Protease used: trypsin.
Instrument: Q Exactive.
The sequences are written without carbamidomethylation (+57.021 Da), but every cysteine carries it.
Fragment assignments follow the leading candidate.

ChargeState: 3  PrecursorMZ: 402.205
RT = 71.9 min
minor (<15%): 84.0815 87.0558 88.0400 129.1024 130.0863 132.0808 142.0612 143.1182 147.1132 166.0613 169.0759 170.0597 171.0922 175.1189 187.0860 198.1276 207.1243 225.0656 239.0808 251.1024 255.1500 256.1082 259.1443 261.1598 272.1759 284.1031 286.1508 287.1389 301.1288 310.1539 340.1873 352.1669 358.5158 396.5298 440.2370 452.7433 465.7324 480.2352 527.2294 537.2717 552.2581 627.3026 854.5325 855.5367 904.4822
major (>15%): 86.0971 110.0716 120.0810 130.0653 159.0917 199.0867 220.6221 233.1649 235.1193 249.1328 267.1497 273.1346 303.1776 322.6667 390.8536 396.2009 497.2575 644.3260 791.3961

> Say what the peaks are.
imm L/I: 86.0971
a1: 87.0558
imm H: 110.0716
imm F: 120.0810
imm W: 159.0917
y1: 175.1189
y3^2+: 220.6221
internal LF-CO: 233.1649
y4^2+: 249.1328
internal LF: 261.1598
a2: 273.1346
b2-NH3: 284.1031
y2-NH3: 286.1508
b2: 301.1288
y2: 303.1776
y5^2+: 322.6667
internal FFG: 352.1669
y6^2+: 396.2009
precursor-NH3^3+: 396.5298
y3: 440.2370
y7^2+: 452.7433
y4-NH3: 480.2352
y4: 497.2575
y8-NH3^2+: 537.2717
y5-NH3: 627.3026
y5: 644.3260
y6: 791.3961
y7: 904.4822

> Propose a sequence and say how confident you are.
NWLFFGHQR - 99%

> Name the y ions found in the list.
y1, y2, y3, y4, y5, y6 and y7.

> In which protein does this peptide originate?
Sulfite reductase subunit alpha (F7D13_10500, A0ABX6EI14, Methylocystis rosea), residues 413 to 421 (shared; other genes: 1).